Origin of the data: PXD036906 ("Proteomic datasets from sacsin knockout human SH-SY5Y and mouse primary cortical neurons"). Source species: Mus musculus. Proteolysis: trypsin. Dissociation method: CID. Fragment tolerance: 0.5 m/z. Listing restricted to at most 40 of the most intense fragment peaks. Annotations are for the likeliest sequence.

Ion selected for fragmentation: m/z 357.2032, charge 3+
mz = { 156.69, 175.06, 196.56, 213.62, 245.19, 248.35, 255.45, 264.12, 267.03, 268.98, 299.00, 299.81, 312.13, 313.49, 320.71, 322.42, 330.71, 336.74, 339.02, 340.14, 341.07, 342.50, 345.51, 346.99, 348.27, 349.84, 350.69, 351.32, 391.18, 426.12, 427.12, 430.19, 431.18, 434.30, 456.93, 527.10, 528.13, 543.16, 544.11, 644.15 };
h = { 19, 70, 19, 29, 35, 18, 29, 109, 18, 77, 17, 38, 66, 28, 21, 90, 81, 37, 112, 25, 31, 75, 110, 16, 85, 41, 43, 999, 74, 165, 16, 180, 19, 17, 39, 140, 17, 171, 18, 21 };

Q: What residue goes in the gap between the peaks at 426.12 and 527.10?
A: Observed difference: 100.98. Matching residue: threonine (T). Residue mass: 101.05.

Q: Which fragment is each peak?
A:
* 175.06 = y1
* 312.13 = y2
* 426.12 = y3
* 213.62 = y3++
* 527.10 = y4
* 264.12 = y4++
* 320.71 = y5++
* 430.19 = b2
* 543.16 = b3
* 351.32 = parent-H2O+++
* 427.12 = y3 isotope
* 431.18 = b2 isotope
* 528.13 = y4 isotope
* 544.11 = b3 isotope

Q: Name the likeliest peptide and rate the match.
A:
1. (+229.16)-EALTNHR: 99%